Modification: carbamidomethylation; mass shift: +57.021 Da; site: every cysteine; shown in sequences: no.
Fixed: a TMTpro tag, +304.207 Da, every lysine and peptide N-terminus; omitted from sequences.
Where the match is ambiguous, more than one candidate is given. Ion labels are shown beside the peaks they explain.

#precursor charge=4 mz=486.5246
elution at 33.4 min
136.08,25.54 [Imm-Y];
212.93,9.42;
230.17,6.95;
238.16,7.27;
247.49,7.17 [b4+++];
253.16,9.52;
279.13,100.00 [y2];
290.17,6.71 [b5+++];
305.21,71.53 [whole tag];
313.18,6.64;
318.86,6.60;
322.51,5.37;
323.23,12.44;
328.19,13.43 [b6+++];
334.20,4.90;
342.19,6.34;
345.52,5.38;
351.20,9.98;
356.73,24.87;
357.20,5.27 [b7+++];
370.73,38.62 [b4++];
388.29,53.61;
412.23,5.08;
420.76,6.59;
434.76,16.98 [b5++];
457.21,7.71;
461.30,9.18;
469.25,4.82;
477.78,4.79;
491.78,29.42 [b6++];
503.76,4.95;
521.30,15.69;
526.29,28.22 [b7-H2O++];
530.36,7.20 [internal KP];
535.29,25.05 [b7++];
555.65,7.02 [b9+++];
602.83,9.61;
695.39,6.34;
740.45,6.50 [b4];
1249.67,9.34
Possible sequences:
1. R(+28.03)GGHQNSYKPY 85%
2. another sequence or form 15%
Modified residues: dimethylation on R1
Mass error: +1.2 ppm
Bonds covered: 5 of 10
Source protein: Heterogeneous nuclear ribonucleoprotein D0 (Hnrnpd, Q60668)
Position in protein: 345-355
Species: Mus musculus
Observed mass: 1942.069 Da
Order taken from the database: R1-H4, Y8-K9, P10-Y11

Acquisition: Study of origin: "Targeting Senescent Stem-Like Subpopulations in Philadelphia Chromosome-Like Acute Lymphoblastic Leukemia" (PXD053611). The sample comes from Mus musculus. The study looks for mechanisms of therapeutic escape in CRLF2-rearranged Ph-like acute lymphoblastic leukemia patient-derived xenografts treated in vivo with the JAK inhibitor ruxolitinib. Leukemia cells harvested at five treatment timepoints from two xenograft models were combined in one TMT16 phosphoproteomics pool. The pool was fractionated, and each run is one fraction. Conditions of this sample: run type: fraction series; material: leukemia cells from xenograft; health: CRLF2-rearranged Ph-like B-cell acute lymphoblastic leukemia; treatment: ruxolitinib in vivo; extract: TiO2 phosphopeptide enrichment; mixed channels: ruxolitinib 0, 3, 7, 28, 56 days in two xenograft models; fraction: 8. The protease here was trypsin. The instrument was Q Exactive HF, and the fragmentation method was HCD.